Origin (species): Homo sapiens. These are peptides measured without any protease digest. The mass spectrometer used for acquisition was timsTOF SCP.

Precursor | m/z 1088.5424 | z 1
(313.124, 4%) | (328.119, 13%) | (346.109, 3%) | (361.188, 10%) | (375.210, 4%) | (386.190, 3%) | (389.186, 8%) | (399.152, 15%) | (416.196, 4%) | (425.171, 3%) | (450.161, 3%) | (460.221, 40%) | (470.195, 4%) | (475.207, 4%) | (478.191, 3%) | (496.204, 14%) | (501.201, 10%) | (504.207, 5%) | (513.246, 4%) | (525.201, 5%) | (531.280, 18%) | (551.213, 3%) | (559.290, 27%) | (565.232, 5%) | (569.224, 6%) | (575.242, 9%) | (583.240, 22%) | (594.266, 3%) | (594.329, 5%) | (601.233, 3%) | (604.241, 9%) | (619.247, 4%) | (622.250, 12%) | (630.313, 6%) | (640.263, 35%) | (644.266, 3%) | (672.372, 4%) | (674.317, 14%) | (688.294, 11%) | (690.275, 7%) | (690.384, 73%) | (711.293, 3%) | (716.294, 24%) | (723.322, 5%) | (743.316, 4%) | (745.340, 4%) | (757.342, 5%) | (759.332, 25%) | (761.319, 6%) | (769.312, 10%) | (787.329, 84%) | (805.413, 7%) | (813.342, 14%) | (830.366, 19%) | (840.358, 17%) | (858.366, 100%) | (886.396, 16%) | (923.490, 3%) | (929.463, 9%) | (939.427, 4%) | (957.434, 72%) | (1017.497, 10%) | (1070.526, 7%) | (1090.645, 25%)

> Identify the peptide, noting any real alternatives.
#1 APDDPSGFAVL, near certain

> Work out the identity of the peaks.
858.366 -> b9, 787.329 -> b8, 690.384 -> y7, 957.434 -> b10, 460.221 -> internal-PSGFA, 640.263 -> b7, 559.290 -> internal-PSGFAV, 759.332 -> a8, 583.240 -> b6, 830.366 -> a9, 840.358 -> b9-H2O, 399.152 -> b4, 496.204 -> b5, 328.119 -> internal-PDD, 622.250 -> b7-H2O, 769.312 -> b8-H2O, 1017.497 -> y10, 389.186 -> internal-PSGF, 1070.526 -> precursor-H2O, 805.413 -> y8, 569.224 -> internal-PDDPSG, 565.232 -> b6-H2O, 375.210 -> internal-GFAV, 672.372 -> y7-H2O, 939.427 -> b10-H2O, 425.171 -> internal-PDDP, 478.191 -> b5-H2O

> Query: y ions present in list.
y7, y8 and y10.

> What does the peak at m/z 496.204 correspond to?
Assignment for m/z 496.204: b5, i.e. the first 5 residues (APDDP), charge 1+.

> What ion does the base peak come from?
The peak at m/z 858.366 belongs to b9, i.e. the first 9 residues (APDDPSGFA), charge 1+.